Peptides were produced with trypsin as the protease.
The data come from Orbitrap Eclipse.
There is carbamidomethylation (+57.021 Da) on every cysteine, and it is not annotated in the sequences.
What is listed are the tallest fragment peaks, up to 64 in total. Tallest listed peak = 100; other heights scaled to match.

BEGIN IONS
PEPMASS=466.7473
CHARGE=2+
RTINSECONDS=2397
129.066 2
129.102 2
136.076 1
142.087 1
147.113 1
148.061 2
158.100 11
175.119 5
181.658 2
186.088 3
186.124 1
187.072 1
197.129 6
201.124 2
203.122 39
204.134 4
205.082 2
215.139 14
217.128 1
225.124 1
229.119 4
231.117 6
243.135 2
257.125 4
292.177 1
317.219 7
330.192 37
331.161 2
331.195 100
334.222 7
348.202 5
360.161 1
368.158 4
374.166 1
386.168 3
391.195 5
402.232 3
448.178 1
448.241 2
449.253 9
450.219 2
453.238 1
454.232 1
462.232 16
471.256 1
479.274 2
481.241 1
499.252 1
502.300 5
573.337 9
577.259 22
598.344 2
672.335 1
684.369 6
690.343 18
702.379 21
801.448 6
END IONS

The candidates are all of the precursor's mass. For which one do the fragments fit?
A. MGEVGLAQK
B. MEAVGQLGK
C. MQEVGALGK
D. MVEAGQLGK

Candidate D: MVEAGQLGK. b and y ions matched to peaks: 2 for A, 5 for B, 4 for C and 9 for D.

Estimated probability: 0.99
Peaks accounted for: {"a2": 203.122, "y7": 702.379, "y6": 573.337, "y3": 317.219, "y7-H2O": 684.369, "y8": 801.448, "b2": 231.117, "y5": 502.300, "internal AGQ": 257.125, "y2": 204.134, "internal EAGQ": 386.168, "y1-H2O": 129.102, "b3": 360.161, "y1": 147.113, "y2-H2O": 186.124}